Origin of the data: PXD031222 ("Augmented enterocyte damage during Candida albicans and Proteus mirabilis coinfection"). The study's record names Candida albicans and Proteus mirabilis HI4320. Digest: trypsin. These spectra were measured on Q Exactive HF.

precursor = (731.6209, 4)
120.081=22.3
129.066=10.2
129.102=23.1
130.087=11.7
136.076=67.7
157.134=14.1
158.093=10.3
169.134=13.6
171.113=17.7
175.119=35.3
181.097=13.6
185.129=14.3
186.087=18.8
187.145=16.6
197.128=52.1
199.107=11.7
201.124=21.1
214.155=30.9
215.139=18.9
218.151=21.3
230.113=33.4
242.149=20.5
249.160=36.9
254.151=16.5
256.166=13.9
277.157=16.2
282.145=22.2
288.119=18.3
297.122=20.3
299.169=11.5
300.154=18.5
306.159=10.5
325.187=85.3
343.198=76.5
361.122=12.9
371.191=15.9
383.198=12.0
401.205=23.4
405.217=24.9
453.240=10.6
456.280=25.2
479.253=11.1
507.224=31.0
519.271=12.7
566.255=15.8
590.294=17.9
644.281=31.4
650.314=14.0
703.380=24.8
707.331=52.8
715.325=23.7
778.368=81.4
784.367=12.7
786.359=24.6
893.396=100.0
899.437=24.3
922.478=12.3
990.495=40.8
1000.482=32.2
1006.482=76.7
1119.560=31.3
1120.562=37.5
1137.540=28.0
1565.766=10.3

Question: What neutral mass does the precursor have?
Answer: 2922.454 Da; that is (m/z − 1.00728) times 4.

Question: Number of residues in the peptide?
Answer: 27 residues in total.

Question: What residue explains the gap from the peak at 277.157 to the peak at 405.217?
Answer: With a residue mass of 128.059, glutamine (Q) matches the gap of 128.060.

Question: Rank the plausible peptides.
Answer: YLQGQLTADIAALPTTEHTLAAHC[+57.0215]EAK
Est. probability: 99%

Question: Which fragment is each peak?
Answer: [(136.076, "immonium Y"), (990.495, "b9"), (249.160, "a2"), (1000.482, "y9"), (644.281, "y5"), (507.224, "y4"), (1137.540, "y10"), (405.217, "b3"), (703.380, "b6"), (786.359, "y7"), (899.437, "y8"), (715.325, "y6"), (401.205, "int. LTAD"), (129.102, "y1-H2O"), (218.151, "y2"), (201.124, "y2-NH3"), (288.119, "int. TAD"), (590.294, "b5"), (277.157, "b2"), (371.191, "int. ADIA"), (566.255, "int. PTTEH"), (256.166, "int. IAA"), (361.122, "int. C[+57.0215]EA"), (130.087, "y1-NH3"), (1565.766, "y14")]
Probably co-isolated: LTQLLDAGMNVMR (2+, m/z 731.38): y1 175.119, b2 215.139, y2 306.159, b3 343.198, b4 456.280, y4 519.271, y5 650.314, y6 707.331, y7 778.368, y8 893.396, y9 1006.482